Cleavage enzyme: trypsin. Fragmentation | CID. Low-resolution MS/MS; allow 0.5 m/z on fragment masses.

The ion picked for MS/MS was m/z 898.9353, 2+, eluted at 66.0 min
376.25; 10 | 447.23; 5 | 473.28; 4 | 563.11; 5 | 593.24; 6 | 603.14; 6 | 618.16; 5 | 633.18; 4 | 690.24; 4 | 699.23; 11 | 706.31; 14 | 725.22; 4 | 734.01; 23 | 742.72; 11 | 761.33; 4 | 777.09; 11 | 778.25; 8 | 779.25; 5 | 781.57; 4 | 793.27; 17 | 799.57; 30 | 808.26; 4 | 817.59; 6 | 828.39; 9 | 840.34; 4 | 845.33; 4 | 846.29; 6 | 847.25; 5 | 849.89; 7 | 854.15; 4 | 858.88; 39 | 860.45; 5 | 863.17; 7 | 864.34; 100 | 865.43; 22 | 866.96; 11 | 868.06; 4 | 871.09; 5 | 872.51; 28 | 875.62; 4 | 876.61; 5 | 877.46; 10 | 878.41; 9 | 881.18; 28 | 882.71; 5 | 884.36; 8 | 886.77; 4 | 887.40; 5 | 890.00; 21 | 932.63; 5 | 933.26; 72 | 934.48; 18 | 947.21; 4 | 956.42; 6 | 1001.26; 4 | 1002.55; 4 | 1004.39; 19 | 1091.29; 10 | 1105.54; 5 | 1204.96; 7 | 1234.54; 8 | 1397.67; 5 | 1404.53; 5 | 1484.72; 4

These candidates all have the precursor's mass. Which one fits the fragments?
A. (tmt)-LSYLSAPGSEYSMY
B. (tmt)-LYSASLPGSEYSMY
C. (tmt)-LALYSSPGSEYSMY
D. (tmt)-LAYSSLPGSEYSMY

A
The b and y ion matches total 14 for A, 10 for B, 10 for C and 8 for D.

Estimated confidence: 0.99
Assigned peaks: {"y4": 563.11, "b3": 593.24, "b4": 706.31, "b5": 793.27, "b6-H2O": 846.29, "b6": 864.34, "b6 iso1": 865.43, "precursor-H2O++": 890.00, "y8": 933.26, "y9": 1004.39, "y10": 1091.29, "b9": 1105.54, "b10": 1234.54, "b11": 1397.67, "b12": 1484.72}